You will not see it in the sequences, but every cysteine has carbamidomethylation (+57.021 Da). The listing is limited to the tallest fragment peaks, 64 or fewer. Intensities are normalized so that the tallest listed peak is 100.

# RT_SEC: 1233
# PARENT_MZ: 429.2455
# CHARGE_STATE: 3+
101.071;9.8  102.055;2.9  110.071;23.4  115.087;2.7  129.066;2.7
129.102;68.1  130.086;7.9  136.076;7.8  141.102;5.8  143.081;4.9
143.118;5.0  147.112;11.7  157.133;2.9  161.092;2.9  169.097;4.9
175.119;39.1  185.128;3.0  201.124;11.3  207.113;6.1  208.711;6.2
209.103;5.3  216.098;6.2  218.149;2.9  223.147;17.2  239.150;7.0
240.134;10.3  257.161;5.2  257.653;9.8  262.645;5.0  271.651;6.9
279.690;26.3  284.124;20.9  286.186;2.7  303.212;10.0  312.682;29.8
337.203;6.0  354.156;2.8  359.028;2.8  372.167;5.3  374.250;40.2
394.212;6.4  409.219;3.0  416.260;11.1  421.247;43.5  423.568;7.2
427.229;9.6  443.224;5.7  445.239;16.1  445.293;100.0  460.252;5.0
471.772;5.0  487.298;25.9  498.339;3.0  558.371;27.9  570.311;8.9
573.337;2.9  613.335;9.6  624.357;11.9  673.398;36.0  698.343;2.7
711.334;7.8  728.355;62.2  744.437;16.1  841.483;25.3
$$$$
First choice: KQSTPADIAAKR
Match probability: 0.99
Other contenders: none found
Modifications: none
Mass error: -0.3 ppm
Measured neutral mass: 1284.715 Da
Peak assignments:
| m/z | ion |
|---|---|
| 101.071 | imm. Q |
| 115.087 | AA-CO internal |
| 141.102 | PA-CO internal |
| 143.081 | AA internal |
| 157.133 | IA-CO internal |
| 169.097 | PA internal |
| 175.119 | y1 |
| 185.128 | IA internal |
| 216.098 | QS internal |
| 223.147 | y4 2+ |
| 239.150 | b2-H2O |
| 240.134 | b2-NH3 |
| 257.161 | b2 |
| 262.645 | b5-H2O 2+ |
| 271.651 | b5 2+ |
| 279.690 | y5 2+ |
| 284.124 | PAD internal |
| 286.186 | y2-NH3 |
| 303.212 | y2 |
| 337.203 | y6 2+ |
| 374.250 | y3 |
| 421.247 | y8 2+ |
| 423.568 | precursor-NH3 3+ |
| 427.229 | b4-H2O |
| 445.239 | b4 |
| 445.293 | y4 |
| 471.772 | y9 2+ |
| 558.371 | y5 |
| 570.311 | y11-H2O 2+ |
| 613.335 | b6 |
| 673.398 | y6 |
| 711.334 | b7-NH3 |
| 728.355 | b7 |
| 744.437 | y7 |
| 841.483 | y8 |

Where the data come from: organism=Burkholderia sp. H5.7(2011). Recorded for this sample: strain: SRS-46; genome: SAMN08567954; material: cells; treatment: uranyl nitrate; dose: 1000 µM uranium; time: 1 day; medium: 4 M medium with 0.04% yeast extract. The peptides come from proteins digested with trypsin. The experiment used Q Exactive as its mass spectrometer.